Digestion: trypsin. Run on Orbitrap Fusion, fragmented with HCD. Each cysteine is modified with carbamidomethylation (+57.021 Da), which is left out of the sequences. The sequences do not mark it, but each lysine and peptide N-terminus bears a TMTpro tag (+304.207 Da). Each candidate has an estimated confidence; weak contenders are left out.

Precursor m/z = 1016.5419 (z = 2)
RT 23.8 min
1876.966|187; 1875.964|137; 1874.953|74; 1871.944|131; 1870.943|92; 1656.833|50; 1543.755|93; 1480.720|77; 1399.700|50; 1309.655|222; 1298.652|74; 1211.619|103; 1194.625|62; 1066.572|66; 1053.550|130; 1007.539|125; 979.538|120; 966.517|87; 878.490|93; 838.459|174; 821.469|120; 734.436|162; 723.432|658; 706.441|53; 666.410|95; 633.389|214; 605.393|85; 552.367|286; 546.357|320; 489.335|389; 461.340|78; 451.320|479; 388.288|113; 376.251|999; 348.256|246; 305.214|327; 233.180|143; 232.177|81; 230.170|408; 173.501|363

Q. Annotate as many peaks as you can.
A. {"y1 +K": 451.320, "y2 +T": 552.367, "y3 +N": 666.410, "y4 +G": 723.432, "y5 +D": 838.459, "y6 +Q": 966.517, "y7 +S": 1053.550, "y9 +GT": 1211.619, "y10 +S": 1298.652, "y11 +T": 1399.700, "y13 +GS": 1543.755, "y14 +L": 1656.833, "b1 +A": 376.251, "b2 +L": 489.335, "b3 +G": 546.357, "b4 +S": 633.389, "b5 +T": 734.436, "b6 +S": 821.469, "b7 +G": 878.490, "b8 +T": 979.538, "b9 +S": 1066.572, "b10 +Q": 1194.625, "b11 +D": 1309.655, "b13 +GN": 1480.720, "a1": 348.256, "a2": 461.340, "a4": 605.393, "a5": 706.441, "precursor-H2O++": 1007.539, "cleaved tag": 305.214}

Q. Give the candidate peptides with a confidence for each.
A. ALGSTSGTSQDGNTK
Est. probability: 99%

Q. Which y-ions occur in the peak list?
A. y1, y2, y3, y4, y5, y6, y7, y9, y10, y11, y13 and y14.

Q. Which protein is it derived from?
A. Triple functional domain protein (Trio, F1M0Z1), residues 2425 to 2439.

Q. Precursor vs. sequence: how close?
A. The m/z calculates to 1016.5438, so the error is -1.8 ppm.

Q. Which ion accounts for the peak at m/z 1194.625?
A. The ion b10 accounts for m/z 1194.625: the first 10 residues (ALGSTSGTSQ), charge 1+.